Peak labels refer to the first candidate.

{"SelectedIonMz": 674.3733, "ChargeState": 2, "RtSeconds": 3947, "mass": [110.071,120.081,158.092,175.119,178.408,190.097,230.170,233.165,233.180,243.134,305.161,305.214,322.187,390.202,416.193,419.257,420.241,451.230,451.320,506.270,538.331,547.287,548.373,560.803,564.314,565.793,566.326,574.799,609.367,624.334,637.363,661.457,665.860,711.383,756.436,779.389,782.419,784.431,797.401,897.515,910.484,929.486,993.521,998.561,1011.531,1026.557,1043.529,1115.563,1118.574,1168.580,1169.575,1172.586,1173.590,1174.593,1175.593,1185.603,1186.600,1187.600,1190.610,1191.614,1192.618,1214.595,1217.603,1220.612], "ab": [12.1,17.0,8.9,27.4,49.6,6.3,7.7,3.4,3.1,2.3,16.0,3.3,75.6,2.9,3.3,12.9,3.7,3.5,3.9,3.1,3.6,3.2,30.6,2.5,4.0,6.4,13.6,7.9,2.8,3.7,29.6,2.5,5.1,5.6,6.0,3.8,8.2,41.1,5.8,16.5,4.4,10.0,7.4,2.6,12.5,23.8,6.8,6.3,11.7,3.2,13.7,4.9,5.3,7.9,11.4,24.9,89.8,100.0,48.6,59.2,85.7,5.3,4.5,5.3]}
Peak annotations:
175.119 → y1
322.187 → y2
451.230 → y3
564.314 → y4
711.383 → y5
782.419 → y6
929.486 → y7
419.257 → b1
566.326 → b2
637.363 → b3
784.431 → b4
897.515 → b5
1026.557 → b6
158.092 → y1-17
305.161 → y2-17
547.287 → y4-17
538.331 → a2
609.367 → a3
756.436 → a4
998.561 → a6
665.860 → p-17^2
390.202 → internal-FLE
120.081 → imm F
305.214 → tag ion
Top candidate: [TMTpro]-NFAFLEFR
Est. probability: 99%
PTMs: a TMTpro tag on the N-terminus
Chemical formula: C59[13C]7H95N13[15N]2O15
Theoretical neutral mass: 1346.7308 Da
Precursor error: +1.0 ppm
Share of listed intensity explained: 34%
Protein match: Splicing factor U2AF 65 kDa subunit (U2AF2, P26368)
Protein positions: 196-203
Species: Homo sapiens
Stretches of unproven order: none

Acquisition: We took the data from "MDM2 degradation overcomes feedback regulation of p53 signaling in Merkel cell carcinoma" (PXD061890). Taxonomy: Homo sapiens. Protease used: trypsin. MS instrument: Orbitrap Fusion Lumos | fragmentation: HCD.